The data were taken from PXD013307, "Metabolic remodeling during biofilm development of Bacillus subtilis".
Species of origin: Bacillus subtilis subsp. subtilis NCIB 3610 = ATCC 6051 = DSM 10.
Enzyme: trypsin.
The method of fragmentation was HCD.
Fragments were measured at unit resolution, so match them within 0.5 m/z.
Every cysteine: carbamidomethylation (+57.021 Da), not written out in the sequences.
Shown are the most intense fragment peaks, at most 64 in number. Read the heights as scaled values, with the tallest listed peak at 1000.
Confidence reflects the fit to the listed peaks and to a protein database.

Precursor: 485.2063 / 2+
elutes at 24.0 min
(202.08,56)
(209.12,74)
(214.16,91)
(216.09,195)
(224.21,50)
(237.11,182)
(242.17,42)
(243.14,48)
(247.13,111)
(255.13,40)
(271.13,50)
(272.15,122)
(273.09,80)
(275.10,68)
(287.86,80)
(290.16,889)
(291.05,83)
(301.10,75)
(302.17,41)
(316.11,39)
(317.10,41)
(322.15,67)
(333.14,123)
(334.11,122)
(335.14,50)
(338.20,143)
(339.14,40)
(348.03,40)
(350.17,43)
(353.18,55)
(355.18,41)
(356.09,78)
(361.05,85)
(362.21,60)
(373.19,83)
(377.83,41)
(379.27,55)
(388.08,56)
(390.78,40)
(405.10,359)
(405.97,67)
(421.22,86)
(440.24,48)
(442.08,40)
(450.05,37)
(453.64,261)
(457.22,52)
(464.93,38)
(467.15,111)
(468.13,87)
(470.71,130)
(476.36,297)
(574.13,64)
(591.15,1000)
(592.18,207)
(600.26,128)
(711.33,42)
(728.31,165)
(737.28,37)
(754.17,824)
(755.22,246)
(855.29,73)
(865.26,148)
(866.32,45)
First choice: NTYWDDR (confident, 99%)
Mods: none
Monoisotopic mass: 968.3988 Da
Precursor mass error: -0.8 ppm
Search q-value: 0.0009
Stretches of unproven order: D6-R7
What each peak is:
  216.09 b2
  272.15 y2-H2O
  290.16 y2
  361.05 b3-H2O
  379.27 b3
  388.08 y3-NH3
  405.10 y3
  405.97 y3 M+1
  476.36 precursor-H2O++
  574.13 y4-NH3
  591.15 y4
  592.18 y4 M+1
  737.28 y5-NH3
  754.17 y5
  755.22 y5 M+1
  855.29 y6